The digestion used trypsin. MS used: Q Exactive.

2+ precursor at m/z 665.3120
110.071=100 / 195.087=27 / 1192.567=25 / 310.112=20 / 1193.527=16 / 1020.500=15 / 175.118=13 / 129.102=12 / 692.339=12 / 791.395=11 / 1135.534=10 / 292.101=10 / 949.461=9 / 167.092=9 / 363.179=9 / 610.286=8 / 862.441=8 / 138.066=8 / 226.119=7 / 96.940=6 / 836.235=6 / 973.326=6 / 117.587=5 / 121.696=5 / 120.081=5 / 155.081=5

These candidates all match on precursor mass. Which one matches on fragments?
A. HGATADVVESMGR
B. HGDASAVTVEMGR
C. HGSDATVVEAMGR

It is B, HGDASAVTVEMGR. Matched b and y ions stand at 5 for A, 11 for B and 6 for C.

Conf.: secure
Ion assignments:
175.12 → y1
363.18 → y3
692.34 → y6
791.40 → y7
862.44 → y8
949.46 → y9
1020.50 → y10
1135.53 → y11
1192.57 → y12
195.09 → b2
310.11 → b3
292.10 → b3-H2O
167.09 → a2
110.07 → immonium H